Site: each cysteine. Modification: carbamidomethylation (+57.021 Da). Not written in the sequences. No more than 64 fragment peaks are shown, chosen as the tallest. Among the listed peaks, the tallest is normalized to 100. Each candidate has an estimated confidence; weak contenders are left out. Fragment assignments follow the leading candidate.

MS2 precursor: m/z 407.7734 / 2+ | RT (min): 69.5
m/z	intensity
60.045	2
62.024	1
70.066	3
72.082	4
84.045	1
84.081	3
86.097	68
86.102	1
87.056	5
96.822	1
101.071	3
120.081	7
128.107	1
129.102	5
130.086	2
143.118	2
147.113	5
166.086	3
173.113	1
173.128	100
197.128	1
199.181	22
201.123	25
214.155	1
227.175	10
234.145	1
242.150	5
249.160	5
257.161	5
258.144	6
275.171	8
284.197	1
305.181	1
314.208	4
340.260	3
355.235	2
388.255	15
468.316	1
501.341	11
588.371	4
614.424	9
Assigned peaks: y(1) +K = 147.113; y(2) +Q = 275.171; y(3) +L = 388.255; y(4) +L = 501.341; y(5) +L = 614.424; b(2) +SL = 201.123; b(3) +L = 314.208; y(1)-H2O = 129.102; y(1)-NH3 = 130.086; y(2)-H2O = 257.161; y(2)-NH3 = 258.144; a(1) = 60.045; a(2) = 173.128; internal LL-CO = 199.181; internal LQ-CO = 214.155; internal LL = 227.175; internal LQ = 242.150; internal LLL = 340.260; internal LLQ = 355.235; internal LLLQ = 468.316; immonium Q-NH3 = 84.045; immonium K-NH3 = 84.081; immonium L/I = 86.097; immonium Q = 101.071
Likeliest peptide: SLLLLQK (confidence 99%)
Modifications: none
Chemical formula: C38H71N9O10
Calculated monoisotopic mass: 813.5324 Da
Mass error: -0.2 ppm
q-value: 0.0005
Measured neutral mass: 813.532 Da

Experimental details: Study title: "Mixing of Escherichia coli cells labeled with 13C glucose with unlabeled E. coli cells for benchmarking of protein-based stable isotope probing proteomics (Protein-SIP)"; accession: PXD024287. Sample from Escherichia coli. Recorded for this sample: strain: K-12; material: cell pellet; medium: M9 minimal medium with glucose. Protein cleavage by trypsin. The fragmentation method was HCD, and the measurements were made on Q Exactive Plus.